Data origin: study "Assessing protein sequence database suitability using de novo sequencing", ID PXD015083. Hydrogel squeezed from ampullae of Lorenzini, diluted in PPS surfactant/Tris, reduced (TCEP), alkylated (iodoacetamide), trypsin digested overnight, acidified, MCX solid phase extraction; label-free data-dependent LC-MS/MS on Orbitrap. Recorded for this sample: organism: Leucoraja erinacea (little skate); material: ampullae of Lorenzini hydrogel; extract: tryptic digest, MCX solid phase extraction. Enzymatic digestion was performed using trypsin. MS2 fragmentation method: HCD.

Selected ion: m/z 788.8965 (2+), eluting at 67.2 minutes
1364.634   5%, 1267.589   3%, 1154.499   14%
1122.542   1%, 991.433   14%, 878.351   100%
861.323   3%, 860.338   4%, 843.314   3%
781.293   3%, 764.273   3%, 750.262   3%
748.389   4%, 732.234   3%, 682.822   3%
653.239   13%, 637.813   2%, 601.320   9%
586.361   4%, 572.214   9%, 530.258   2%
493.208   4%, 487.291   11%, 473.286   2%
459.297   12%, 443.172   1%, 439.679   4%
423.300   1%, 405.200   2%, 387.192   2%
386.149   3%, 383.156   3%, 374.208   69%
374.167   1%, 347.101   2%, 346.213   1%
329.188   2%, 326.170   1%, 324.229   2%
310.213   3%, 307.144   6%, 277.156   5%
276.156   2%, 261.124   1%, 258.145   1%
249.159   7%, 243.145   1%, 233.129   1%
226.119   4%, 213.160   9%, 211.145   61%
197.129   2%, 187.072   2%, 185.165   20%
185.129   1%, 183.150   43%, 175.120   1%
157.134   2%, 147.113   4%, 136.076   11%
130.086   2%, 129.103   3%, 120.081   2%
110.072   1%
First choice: VIPLYIPQC(cam)GEC(cam)K
Confidence: confident, 99%
Not ruled out: n/a
Calculated monoisotopic mass: 1575.7789 Da; Share of listed intensity explained: 87%; Measured neutral mass: 1575.778 Da; Order not shown by the fragments: V1-I2, G10-E11
Fragment annotation:
ion	m/z
y1-H2O	129.103
y1-NH3	130.086
imm. Y	136.076
y1	147.113
int. IP-CO	183.150
a2	185.165
int. GE	187.072
int. IP	211.145
b2	213.160
int. PQ	226.119
int. LY-CO	249.159
int. LY	277.156
y2	307.144
b3	310.213
int. IPL	324.229
int. C(cam)GE	347.101
int. PLY	374.208
int. PQC(cam)	386.149
b4	423.300
y7 2+	439.679
int. PQC(cam)G	443.172
int. IPLY	487.291
y4	493.208
int. PQC(cam)GE	572.214
b5	586.361
y5	653.239
y11 2+	682.822
y6-NH3	764.273
y6	781.293
y7-H2O	860.338
y7-NH3	861.323
y7	878.351
y8	991.433
y9	1154.499
y10	1267.589
y11	1364.634